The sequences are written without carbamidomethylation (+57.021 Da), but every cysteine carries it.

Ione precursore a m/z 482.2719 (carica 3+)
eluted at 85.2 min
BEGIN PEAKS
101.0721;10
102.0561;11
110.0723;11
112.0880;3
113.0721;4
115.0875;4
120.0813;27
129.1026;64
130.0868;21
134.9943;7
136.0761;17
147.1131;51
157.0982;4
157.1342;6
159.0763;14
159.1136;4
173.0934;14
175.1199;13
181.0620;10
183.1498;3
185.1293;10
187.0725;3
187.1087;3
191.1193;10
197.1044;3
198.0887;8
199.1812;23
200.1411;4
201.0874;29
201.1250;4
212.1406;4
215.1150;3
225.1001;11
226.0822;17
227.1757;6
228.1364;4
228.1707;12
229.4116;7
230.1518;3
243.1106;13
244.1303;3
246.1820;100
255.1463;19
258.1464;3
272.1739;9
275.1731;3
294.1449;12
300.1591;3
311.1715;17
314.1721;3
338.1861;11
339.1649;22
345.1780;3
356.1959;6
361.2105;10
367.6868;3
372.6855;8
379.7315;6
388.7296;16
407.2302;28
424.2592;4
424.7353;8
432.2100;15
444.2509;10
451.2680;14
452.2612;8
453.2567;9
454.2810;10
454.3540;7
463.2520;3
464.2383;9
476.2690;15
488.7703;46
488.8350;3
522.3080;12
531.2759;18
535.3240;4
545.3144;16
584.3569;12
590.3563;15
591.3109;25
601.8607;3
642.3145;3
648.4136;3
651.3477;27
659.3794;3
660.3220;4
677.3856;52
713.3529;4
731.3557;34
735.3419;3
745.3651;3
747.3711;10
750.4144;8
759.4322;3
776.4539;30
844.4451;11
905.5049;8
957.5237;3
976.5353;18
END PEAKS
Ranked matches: {"QNLIAEVSTKDVK": "confident, 99%"}
Backbone bonds with an ion: 10 of 12; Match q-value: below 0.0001; From protein: Carbamoyl-phosphate synthase [ammonia], mitochondrial (Cps1, Q8C196); Residues: 198-210; Order not fixed by the main ion series: Q1-N2, T9-K10
Annotation: a(1) at 101.0721, E immonium at 102.0561, y(1)-H2O at 129.1026, y(1)-NH3 at 130.0868, y(1) at 147.1131, int. IA-CO at 157.1342, int. VS-CO at 159.1136, int. AE-CO at 173.0934, int. IA at 185.1293, int. VS at 187.1087, int. LI-CO at 199.1812, int. NL-CO at 200.1411, int. AE at 201.0874, int. TK-H2O at 212.1406, a(2) at 215.1150, b(2)-H2O at 225.1001, b(2)-NH3 at 226.0822, int. LI at 227.1757, int. NL at 228.1364, y(2)-H2O at 228.1707, int. TK at 230.1518, b(2) at 243.1106, int. KD at 244.1303, y(2) at 246.1820, int. AEV at 300.1591, int. IAE at 314.1721, b(3)-H2O at 338.1861, b(3)-NH3 at 339.1649, int. TKD at 345.1780, b(3) at 356.1959, y(3) at 361.2105, y(7)-H2O 2+ at 379.7315, y(7) 2+ at 388.7296, int. STKD at 432.2100, y(8)-H2O 2+ at 444.2509, b(4)-H2O at 451.2680, b(4)-NH3 at 452.2612, y(8) 2+ at 453.2567, p-H2O 3+ at 476.2690, y(9) 2+ at 488.7703, b(5)-H2O at 522.3080, y(10) 2+ at 545.3144, y(5) at 590.3563, b(11)-H2O 2+ at 591.3109, y(11) 2+ at 601.8607, b(6)-H2O at 651.3477, y(6)-H2O at 659.3794, y(6) at 677.3856, b(7)-H2O at 750.4144, y(7)-NH3 at 759.4322, y(7) at 776.4539, y(8) at 905.5049, y(9) at 976.5353

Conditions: Taxon: Mus musculus. The enzyme used for digestion was trypsin. MS/MS on Q Exactive, fragmentation by HCD.